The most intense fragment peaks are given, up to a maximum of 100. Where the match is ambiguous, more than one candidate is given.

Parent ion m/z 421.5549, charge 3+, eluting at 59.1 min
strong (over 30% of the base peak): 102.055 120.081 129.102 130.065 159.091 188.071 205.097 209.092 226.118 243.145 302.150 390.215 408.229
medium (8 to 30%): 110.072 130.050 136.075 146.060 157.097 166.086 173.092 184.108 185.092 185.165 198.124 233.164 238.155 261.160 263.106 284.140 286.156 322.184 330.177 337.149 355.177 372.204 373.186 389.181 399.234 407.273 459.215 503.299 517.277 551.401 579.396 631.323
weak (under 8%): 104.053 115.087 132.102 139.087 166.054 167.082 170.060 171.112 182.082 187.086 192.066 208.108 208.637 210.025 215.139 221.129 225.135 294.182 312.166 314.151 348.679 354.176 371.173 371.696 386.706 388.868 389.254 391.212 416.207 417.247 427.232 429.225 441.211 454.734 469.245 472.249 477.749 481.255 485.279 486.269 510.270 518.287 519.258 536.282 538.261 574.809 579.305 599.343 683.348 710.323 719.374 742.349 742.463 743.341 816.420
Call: NKFLENKSPW
Certainty: 99%
Lower-ranked matches: none
PTMs: none; Formula: C59H87N15O16; Explained intensity: 43%; Source protein: NADH dehydrogenase [ubiquinone] 1 beta subcomplex subunit 6 (NDUFB6, O95139); Residues: 48-57; Species: Homo sapiens; Measured neutral mass: 1261.643 Da; Residues the ladder does not order: none
Fragment annotation: 205.097 [y1], 302.150 [y2], 389.181 [y3], 517.277 [y4], 631.323 [y5], 574.809 [y9^2], 243.145 [b2], 390.215 [b3], 503.299 [b4], 481.255 [b8^2], 187.086 [y1-18], 284.140 [y2-18], 371.173 [y3-18], 742.349 [y6-18], 743.341 [y6-17], 225.135 [b2-18], 226.118 [b2-17], 372.204 [b3-18], 373.186 [b3-17], 486.269 [b4-17], 429.225 [b7-17^2], 472.249 [b8-18^2], 312.166 [int NKS-18], 330.177 [int NKS], 389.254 [int KFL], 427.232 [int NKSP], 102.055 [imm(E)], 120.081 [imm(F)], 159.091 [imm(W)]

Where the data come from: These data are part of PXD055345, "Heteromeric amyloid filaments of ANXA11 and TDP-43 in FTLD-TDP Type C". The sample was sourced from Homo sapiens. Digestion was done with chymotrypsin. Fragmentation was carried out by HCD, with Q Exactive Plus as the instrument.